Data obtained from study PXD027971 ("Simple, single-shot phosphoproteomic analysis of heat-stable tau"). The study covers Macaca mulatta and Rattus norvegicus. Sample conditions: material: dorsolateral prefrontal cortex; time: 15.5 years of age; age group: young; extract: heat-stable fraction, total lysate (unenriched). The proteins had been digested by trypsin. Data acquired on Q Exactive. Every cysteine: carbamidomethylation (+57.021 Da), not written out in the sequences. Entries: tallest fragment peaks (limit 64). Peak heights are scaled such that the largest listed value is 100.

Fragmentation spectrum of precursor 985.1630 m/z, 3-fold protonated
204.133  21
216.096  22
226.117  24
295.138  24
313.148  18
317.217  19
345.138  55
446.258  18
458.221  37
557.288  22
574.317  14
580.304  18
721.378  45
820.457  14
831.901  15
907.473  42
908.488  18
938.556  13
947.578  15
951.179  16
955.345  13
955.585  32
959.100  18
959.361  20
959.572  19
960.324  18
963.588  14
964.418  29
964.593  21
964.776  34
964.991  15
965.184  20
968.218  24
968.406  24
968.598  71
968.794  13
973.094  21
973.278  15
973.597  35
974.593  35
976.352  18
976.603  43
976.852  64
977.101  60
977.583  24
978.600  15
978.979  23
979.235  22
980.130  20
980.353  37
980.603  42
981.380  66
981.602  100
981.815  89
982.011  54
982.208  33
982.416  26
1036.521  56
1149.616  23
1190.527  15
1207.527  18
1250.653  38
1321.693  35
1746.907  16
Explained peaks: {"y(2)": 204.133, "b(2)": 216.096, "int(PQS-18)": 295.138, "int(PQS)": 313.148, "y(3)": 317.217, "b(3)": 345.138, "y(4)": 446.258, "b(4)": 458.221, "b(5)": 557.288, "y(5)": 574.317, "y(6)": 721.378, "y(7)": 820.457, "y(8)": 907.473, "y(9)": 1036.521, "y(10)": 1149.616, "b(10)-17": 1190.527, "b(10)": 1207.527, "y(11)": 1250.653, "y(12)": 1321.693, "y(16)": 1746.907}
Candidates:
#1 TNEIVEEQYTPQSLATLESVFQELGK (prob. 99%)
Chemical formula: C130H205N31O47; Calculated mass: 2952.4604 Da; Matched intensity: 29%; Cleavages seen: 16 of 25; Order taken from the database: T1-N2, E6-T10, P11-L14, G25-K26